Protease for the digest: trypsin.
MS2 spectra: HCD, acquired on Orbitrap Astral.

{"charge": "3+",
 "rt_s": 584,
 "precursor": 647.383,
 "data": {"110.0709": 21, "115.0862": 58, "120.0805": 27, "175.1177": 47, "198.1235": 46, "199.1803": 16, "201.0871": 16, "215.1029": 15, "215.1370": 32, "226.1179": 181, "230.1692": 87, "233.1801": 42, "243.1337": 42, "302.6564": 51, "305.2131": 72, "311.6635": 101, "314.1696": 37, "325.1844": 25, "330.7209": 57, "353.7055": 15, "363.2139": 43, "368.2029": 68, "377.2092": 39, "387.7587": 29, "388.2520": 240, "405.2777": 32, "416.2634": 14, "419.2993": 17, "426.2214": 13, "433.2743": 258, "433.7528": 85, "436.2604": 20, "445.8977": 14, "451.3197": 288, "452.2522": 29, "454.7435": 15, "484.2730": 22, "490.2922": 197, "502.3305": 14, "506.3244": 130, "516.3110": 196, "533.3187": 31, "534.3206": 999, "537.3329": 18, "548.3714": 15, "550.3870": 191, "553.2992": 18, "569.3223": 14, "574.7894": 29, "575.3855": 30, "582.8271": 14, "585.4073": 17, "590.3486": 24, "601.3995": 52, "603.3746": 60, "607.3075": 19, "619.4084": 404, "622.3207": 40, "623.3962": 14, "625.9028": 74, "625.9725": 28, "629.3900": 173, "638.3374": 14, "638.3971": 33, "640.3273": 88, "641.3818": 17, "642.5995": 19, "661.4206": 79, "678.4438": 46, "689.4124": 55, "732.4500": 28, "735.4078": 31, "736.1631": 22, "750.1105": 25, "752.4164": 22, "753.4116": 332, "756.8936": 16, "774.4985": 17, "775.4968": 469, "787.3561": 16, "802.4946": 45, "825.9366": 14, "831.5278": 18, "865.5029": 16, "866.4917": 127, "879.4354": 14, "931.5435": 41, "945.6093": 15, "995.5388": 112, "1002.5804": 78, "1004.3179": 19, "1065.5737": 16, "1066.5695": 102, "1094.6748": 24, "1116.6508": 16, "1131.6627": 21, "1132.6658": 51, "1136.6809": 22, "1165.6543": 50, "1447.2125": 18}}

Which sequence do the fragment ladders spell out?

Converting the precursor at m/z 647.383 (3+) to neutral mass gives 1939.127 Da.

The y series goes from the C-terminus, and its starting value is water plus a proton (19.018):
y1 451.3197: +432.3019 = K(+304.21)
y2 550.3870: +99.0673 = V
y3 678.4438: +128.0568 = Q
y4 775.4968: +97.0530 = P
y6 945.6093: +170.1125 = a gap (could be A + V, or G + L/I, in either order)
From the end of the y ladder to the whole peptide (MH+): 994.53 = an unresolved gap

Take a proton (1.007) as the start and read the b series from the N-terminus:
b1 452.2522: +451.2449 = M(+15.99) with the terminal +304.21
b2 553.2992: +101.0470 = T
b3 640.3273: +87.0281 = S
b4 753.4116: +113.0843 = L/I
b5 866.4917: +113.0801 = L/I
b6 995.5388: +129.0471 = E
b7 1066.5695: +71.0307 = A
b8 1165.6543: +99.0848 = V

The spectrum matches [TMTpro]-M[Oxidation]TSILEAVPQVK[TMTpro], whose calculated mass is 1939.131 Da. These steps cannot tell L from I.

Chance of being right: 0.99
Ion assignments: 775.4968 y4, 753.4116 b4, 451.3197 y1, 388.2520 y4^2, 550.3870 y2, 866.4917 b5, 995.5388 b6, 1066.5695 b7, 640.3273 b3, 661.4206 y3-NH3, 1002.5804 b7-CH4SO, 305.2131 tag ion, 689.4124 b4-CH4SO, 1165.6543 b8, 678.4438 y3, 802.4946 b5-CH4SO, 931.5435 b6-CH4SO, 622.3207 b3-H2O, 314.1696 int(LEA), 735.4078 b4-H2O, 452.2522 b1, 325.1844 int(VPQ), 553.2992 b2, 641.3818 precursor-H2O^3, 945.6093 y6